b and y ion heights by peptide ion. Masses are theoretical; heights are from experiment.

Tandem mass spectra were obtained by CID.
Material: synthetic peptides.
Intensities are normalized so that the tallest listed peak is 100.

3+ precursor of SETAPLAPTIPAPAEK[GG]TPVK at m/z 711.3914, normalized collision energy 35
217.082 3 b2
318.130 5 b3
343.234 3 y3
343.713 1 y5^2+
389.167 10 b4
492.280 18 y8^2+
527.798 1 y9^2+
576.325 28 y10^2+
599.304 2 b6
632.867 2 y11^2+
670.341 10 b7
683.390 3 y12^2+
686.420 2 y5
731.917 29 y13^2+
767.393 7 b8
815.462 1 y6
823.977 4 y15^2+
872.504 100 y16^2+
886.499 1 y7
908.022 20 y17^2+
958.546 47 y18^2+
981.525 3 b10
983.552 7 y8
1149.615 1 b12
1151.642 10 y10

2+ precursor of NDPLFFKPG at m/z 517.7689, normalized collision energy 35
173.092 10 y2
230.077 15 b2
301.187 14 y3
327.130 3 b3
403.234 100 y7^2+
440.214 9 b4
448.255 15 y4
460.747 5 y8^2+
480.253 14 b8^2+
587.282 13 b5
595.324 16 y5
708.408 3 y6
734.351 18 b6
805.461 58 y7
862.446 19 b7

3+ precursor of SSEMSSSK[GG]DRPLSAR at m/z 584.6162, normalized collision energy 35
175.071 3 b2
272.166 1 y5^2+
304.114 13 b3
333.188 1 y3
350.217 10 y6^2+
407.730 10 y7^2+
435.154 6 b4
446.272 2 y4
469.698 1 b8^2+
522.186 9 b5
527.211 17 b9^2+
528.799 15 y8^2+
543.325 15 y5
572.315 70 y9^2+
605.262 6 b10^2+
615.831 54 y10^2+
659.347 100 y11^2+
696.250 3 b7
699.426 3 y6
710.330 1 b12^2+
724.867 75 y12^2+
753.846 1 b13^2+
789.365 41 b14^2+
832.905 4 y14^2+
938.388 1 b8

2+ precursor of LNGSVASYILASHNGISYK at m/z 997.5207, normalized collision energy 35
310.176 2 y2
397.208 15 y3
510.292 3 y4
542.293 1 b6
567.314 8 y5
601.830 2 y11^2+
629.325 1 b7
657.346 1 b13^2+
681.357 22 y6
714.367 1 b14^2+
726.878 4 y13^2+
742.878 1 b15^2+
762.396 9 y14^2+
792.389 9 b8
799.420 3 b16^2+
811.930 9 y15^2+
818.416 32 y7
842.936 3 b17^2+
855.446 6 y16^2+
883.957 27 y17^2+
905.473 90 b9
924.468 3 b18^2+
940.979 15 y18^2+
976.485 91 y9
1018.557 4 b10
1089.594 100 b11
1176.626 5 b12
1202.653 63 y11
1313.685 10 b13
1365.716 38 y12
1427.728 11 b14
1452.748 50 y13
1484.749 6 b15
1523.785 46 y14
1597.833 40 b16
1622.854 4 y15
1684.865 7 b17
1766.907 3 y17
1847.929 4 b18